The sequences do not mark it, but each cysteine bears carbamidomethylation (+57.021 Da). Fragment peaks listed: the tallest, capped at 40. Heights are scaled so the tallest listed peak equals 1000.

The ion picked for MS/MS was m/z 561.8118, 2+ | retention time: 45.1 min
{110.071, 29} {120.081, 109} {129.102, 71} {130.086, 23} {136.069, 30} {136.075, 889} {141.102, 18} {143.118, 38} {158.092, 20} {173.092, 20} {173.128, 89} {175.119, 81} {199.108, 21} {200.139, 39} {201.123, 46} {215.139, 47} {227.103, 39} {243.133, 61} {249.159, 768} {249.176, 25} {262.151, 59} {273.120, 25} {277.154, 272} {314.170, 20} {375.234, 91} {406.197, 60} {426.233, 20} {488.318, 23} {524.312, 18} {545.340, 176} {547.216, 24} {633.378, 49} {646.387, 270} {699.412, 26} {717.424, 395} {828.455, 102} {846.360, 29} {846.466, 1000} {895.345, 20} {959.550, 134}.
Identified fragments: y1 +R (175.12) | y2 +S (262.15) | y3 +I (375.23) | y4 +I (488.32) | y5 +G (545.34) | y6 +T (646.39) | y7 +A (717.42) | y8 +E (846.47) | y9 +L (959.55) | b2 +YL (277.15) | b3 +E (406.20) | y1-NH3 (158.09) | y7-H2O (699.41) | y8-H2O (828.46) | a2 (249.16) | internal AT (173.09) | internal IS-CO (173.13) | internal IS (201.12) | internal LE-CO (215.14) | internal LE (243.13) | internal LEA (314.17) | immonium Y (136.08)
Assignment: YLEATGIISR
Estimated confidence: firm
Mods: none | Elemental formula: C50H83N13O16 | Mass error: +0.9 ppm | Share of listed intensity explained: 88% | Backbone bonds with an ion: 9 of 9

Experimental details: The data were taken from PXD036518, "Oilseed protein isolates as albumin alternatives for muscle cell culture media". Peptides were generated by digestion with trypsin. The spectra come from Orbitrap Exploris 480, and fragmentation was by HCD.